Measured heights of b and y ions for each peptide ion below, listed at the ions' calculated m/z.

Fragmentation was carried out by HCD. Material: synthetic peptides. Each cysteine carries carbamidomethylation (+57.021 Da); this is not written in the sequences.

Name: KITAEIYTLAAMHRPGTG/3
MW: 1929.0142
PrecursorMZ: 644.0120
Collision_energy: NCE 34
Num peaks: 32
177.09 5 y2
234.11 10 y3
242.19 12 b2
272.16 8 b5^2
312.66 20 y6^2
331.16 23 y4
343.23 5 b3
378.18 12 y7^2
413.70 12 y8^2
449.22 18 y9^2
460.76 10 b8^2
487.26 35 y5
505.76 8 y10^2
543.31 15 b5
556.29 10 y11^2
624.32 78 y6
637.82 10 y12^2
656.40 33 b6
694.36 8 y13^2
755.36 53 y7
794.40 8 y15^2
819.46 18 b7
826.40 97 y8
844.92 25 y16^2
897.44 100 y9
901.47 8 y17^2
920.51 28 b8
1010.52 35 y10
1033.59 5 b9
1111.57 33 y11
1274.63 18 y12
1387.72 5 y13

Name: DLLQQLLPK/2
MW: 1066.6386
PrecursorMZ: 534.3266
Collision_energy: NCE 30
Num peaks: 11
147.11 21 y1
229.12 77 b2
244.17 100 y2
342.20 6 b3
357.25 23 y3
420.27 22 y7^2
470.33 12 y4
598.39 38 y5
711.40 15 b6
726.45 70 y6
839.53 63 y7

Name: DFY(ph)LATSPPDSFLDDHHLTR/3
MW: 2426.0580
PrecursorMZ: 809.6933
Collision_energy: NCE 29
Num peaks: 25
175.12 1 y1
263.10 9 b2
389.25 1 y3
506.13 38 b3
526.31 3 y4
619.22 10 b4
620.81 1 y10^2
663.37 8 y5
678.32 1 y11^2
690.25 9 b5
726.85 8 y12^2
775.37 100 y13^2
778.40 5 y6
791.30 3 b6
818.89 27 y14^2
869.41 16 y15^2
893.42 3 y7
904.93 25 y16^2
961.47 9 y17^2
1006.51 3 y8
1082.99 6 y18^2
1153.57 1 y9
1240.61 4 y10
1452.69 5 y12
1549.74 2 y13

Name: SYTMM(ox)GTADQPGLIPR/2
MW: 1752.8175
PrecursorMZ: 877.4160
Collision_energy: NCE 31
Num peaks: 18
175.12 19 y1
251.10 27 b2
272.17 97 y2
352.15 38 b3
385.26 31 y3
483.19 5 b4
498.34 5 y4
555.36 9 y5
630.23 3 b5
652.41 100 y6
780.47 61 y7
895.50 29 y8
966.54 39 y9
1067.58 24 y10
1102.42 3 b10
1124.61 86 y11
1271.64 23 y12
1402.68 5 y13

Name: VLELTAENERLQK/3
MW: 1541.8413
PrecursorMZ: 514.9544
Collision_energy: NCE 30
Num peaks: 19
147.11 11 y1
213.16 27 b2
275.17 3 y2
342.20 6 b3
388.26 1 y3
394.22 2 y6^2
458.75 4 y7^2
494.26 14 y8^2
544.36 5 y4
544.79 44 y9^2
601.33 44 y10^2
665.85 100 y11^2
673.40 3 y5
722.39 40 y12^2
787.44 10 y6
916.48 12 y7
987.52 13 y8
1088.57 13 y9
1201.65 1 y10

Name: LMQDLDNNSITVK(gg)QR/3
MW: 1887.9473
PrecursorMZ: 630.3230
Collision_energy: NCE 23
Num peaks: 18
175.12 4 y1
245.13 32 b2
303.18 11 y2
429.76 8 y6^2
488.22 6 b4
530.30 4 y8^2
545.32 35 y3
644.38 24 y4
644.83 16 y10^2
701.38 18 y11^2
716.33 4 b6
745.43 88 y5
758.89 46 y12^2
822.92 100 y13^2
858.52 19 y6
888.44 25 y14^2
945.55 8 y7
1031.45 14 b9

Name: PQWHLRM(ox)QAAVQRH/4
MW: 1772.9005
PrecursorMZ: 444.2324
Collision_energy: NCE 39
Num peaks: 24
156.08 100 y1
220.62 1 y3^2
226.12 54 b2
270.16 5 y4^2
275.13 4 b4^2
305.67 3 y5^2
312.18 15 y2
322.50 3 b7^3
365.18 10 b8^3
409.22 3 y10^3
409.72 8 b6^2
412.20 7 b3
440.24 56 y3
483.24 8 b7^2
539.30 44 y4
547.27 19 b8^2
549.26 6 b4
556.79 2 y9^2
582.79 3 b9^2
610.34 24 y5
613.33 8 y10^2
662.34 3 b5
681.38 9 y6
809.44 3 y7

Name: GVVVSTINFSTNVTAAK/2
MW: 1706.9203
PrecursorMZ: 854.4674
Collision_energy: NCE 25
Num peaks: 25
147.11 5 y1
157.10 9 b2
218.15 14 y2
256.17 71 b3
289.19 12 y3
355.23 39 b4
390.23 17 y4
442.27 5 b5
543.31 5 b6
603.35 3 y6
656.40 3 b7
677.35 9 y13^2
704.39 3 y7
726.89 15 y14^2
776.42 3 y15^2
791.43 42 y8
917.51 3 b9
938.49 38 y9
1004.54 3 b10
1052.54 100 y10
1165.62 36 y11
1266.67 39 y12
1318.70 5 b13
1353.70 81 y13
1452.77 23 y14

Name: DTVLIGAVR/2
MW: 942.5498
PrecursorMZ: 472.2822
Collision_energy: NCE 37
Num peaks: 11
175.12 35 y1
217.08 28 b2
258.17 2 y5^2
274.19 3 y2
316.15 20 b3
345.22 5 y3
402.25 76 y4
429.23 4 b4
515.33 100 y5
628.41 97 y6
727.48 31 y7

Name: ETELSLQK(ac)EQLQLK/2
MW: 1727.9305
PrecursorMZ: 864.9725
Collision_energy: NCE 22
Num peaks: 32
147.11 30 y1
231.10 7 b2
260.20 51 y2
360.14 44 b3
388.26 52 y3
473.22 26 b4
501.34 40 y4
528.81 5 y8^2
560.26 22 b5
585.35 9 y9^2
628.86 14 y10^2
629.40 36 y5
673.34 14 b6
685.41 28 y11^2
735.38 2 b12^2
749.93 26 y12^2
758.44 64 y6
791.92 4 b13^2
800.45 4 y13^2
801.40 19 b7
928.55 79 y7
971.50 21 b8
1056.60 98 y8
1100.55 14 b9
1169.69 55 y9
1228.61 14 b10
1256.72 100 y10
1341.69 22 b11
1369.80 17 y11
1469.75 15 b12
1498.85 4 y12
1582.83 11 b13